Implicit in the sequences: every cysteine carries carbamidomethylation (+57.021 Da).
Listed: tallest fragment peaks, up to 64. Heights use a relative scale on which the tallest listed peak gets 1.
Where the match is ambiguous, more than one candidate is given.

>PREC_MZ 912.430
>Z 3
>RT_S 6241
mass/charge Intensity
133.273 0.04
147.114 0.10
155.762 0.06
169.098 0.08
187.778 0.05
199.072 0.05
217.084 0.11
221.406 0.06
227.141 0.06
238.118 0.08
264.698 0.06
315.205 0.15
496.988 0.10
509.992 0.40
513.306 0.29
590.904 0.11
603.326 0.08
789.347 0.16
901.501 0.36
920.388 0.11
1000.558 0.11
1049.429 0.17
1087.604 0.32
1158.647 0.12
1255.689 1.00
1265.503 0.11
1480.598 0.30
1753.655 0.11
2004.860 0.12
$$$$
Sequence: SRNSTNEMESESQPASVTSSLPTPAK (0.90)
Formula: C110H183N33O46S | Protein: NHS-like protein 1 (NHSL1, Q5SYE7) | Position in protein: 1122-1147 | Species: Homo sapiens
Ion assignments: {"y(1)": 147.11, "internal PA": 169.10, "internal ES-H2O": 199.07, "internal ES": 217.08, "y(3)": 315.21, "y(5)": 513.31, "b(7)": 789.35, "y(9)": 901.50, "b(8)": 920.39, "y(10)": 1000.56, "b(9)": 1049.43, "y(11)": 1087.60, "y(12)": 1158.65, "y(13)": 1255.69, "b(11)": 1265.50, "b(13)": 1480.60, "b(19)-H2O": 2004.86}

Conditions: Sample origin: Homo sapiens. Peptides were generated by digestion with trypsin. Note that fragmentation was by HCD.